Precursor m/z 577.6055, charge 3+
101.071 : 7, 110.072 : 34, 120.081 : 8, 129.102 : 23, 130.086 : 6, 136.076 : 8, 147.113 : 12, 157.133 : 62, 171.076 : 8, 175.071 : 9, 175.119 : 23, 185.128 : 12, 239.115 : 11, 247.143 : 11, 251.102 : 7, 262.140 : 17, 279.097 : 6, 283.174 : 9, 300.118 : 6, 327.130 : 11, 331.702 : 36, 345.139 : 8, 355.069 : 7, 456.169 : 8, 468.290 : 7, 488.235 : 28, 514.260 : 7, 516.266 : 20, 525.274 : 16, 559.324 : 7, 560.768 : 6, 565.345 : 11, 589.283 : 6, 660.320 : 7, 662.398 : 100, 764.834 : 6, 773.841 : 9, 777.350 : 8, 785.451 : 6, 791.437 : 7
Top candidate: AINSC[Carbamidomethyl]HTSSLATPEDK, high
Elemental formula: C70H115N21O28S
Monoisotopic mass: 1729.7941 Da
Share of listed intensity explained: 37%
Bonds covered: 6 of 15
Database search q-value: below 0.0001
From protein: Prolactin (PRL, P01236)
Location: 82-97
Protein's organism: Homo sapiens
Measured neutral mass: 1729.795 Da
Order taken from the database: A1-I2, N3-L10, P13-E14
Labelled peaks:
101.071 : 7 unknown, 110.072 : 34 H immonium, 120.081 : 8 unknown, 129.102 : 23 y1-H2O, 130.086 : 6 y1-NH3, 136.076 : 8 unknown, 147.113 : 12 y1, 157.133 : 62 a2, 171.076 : 8 unknown, 175.071 : 9 unknown, 175.119 : 23 unknown, 185.128 : 12 b2, 239.115 : 11 unknown, 247.143 : 11 unknown, 251.102 : 7 unknown, 262.140 : 17 y2, 279.097 : 6 unknown, 283.174 : 9 unknown, 300.118 : 6 unknown, 327.130 : 11 unknown, 331.702 : 36 unknown, 345.139 : 8 unknown, 355.069 : 7 unknown, 456.169 : 8 unknown, 468.290 : 7 unknown, 488.235 : 28 y4, 514.260 : 7 unknown, 516.266 : 20 unknown, 525.274 : 16 unknown, 559.324 : 7 unknown, 560.768 : 6 unknown, 565.345 : 11 unknown, 589.283 : 6 y5, 660.320 : 7 y6, 662.398 : 100 unknown, 764.834 : 6 y14-H2O++, 773.841 : 9 y14++, 777.350 : 8 unknown, 785.451 : 6 unknown, 791.437 : 7 unknown

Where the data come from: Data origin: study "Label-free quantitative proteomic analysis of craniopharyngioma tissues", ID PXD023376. Sample source (organism): Homo sapiens. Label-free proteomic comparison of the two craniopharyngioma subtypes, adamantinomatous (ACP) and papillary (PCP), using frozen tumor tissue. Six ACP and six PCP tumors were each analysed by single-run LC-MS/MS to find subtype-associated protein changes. Recorded for this sample: material: tumor tissue; clinical group: adamantinomatous craniopharyngioma. The proteins underwent trypsin digestion. Fragmentation by HCD; spectra measured on Q Exactive Plus.